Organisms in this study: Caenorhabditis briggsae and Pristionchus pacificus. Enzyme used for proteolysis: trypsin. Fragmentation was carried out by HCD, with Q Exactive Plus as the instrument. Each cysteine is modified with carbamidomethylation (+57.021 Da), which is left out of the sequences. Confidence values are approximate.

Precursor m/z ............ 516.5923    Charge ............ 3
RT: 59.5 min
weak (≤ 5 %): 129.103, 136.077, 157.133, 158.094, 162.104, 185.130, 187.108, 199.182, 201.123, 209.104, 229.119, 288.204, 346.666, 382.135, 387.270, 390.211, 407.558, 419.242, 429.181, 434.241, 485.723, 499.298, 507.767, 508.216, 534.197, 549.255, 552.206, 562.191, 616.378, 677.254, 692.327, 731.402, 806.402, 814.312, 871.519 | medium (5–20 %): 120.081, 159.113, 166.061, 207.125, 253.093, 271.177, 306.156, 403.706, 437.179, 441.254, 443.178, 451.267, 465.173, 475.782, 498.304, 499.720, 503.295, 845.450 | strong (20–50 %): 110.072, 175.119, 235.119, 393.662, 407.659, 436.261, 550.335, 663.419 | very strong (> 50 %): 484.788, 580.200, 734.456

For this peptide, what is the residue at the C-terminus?
Residue: arginine (R).

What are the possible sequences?
(pyro)-QSEHDPHALVYIR - 0.99

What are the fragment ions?
imm. H 110.072 | imm. Y 136.077 | int AL-CO 157.133 | y1-NH3+ 158.094 | y1+ 175.119 | int AL 185.130 | int PH-CO 207.125 | int HA 209.104 | int PH 235.119 | int HD 253.093 | y2-NH3+ 271.177 | y2+ 288.204 | int PHA 306.156 | int EHD 382.135 | y10+++ 407.558 | b7++ 407.659 | int PHAL 419.242 | y3-NH3+ 434.241 | y7++ 436.261 | a4+ 437.179 | b8++ 443.178 | y3+ 451.267 | b4+ 465.173 | y8++ 484.788 | b9++ 499.720 | b10++ 549.255 | y4+ 550.335 | a5+ 552.206 | b5-H2O+ 562.191 | b5+ 580.200 | y5+ 663.419 | b6+ 677.254 | y6+ 734.456 | b7+ 814.312 | y7+ 871.519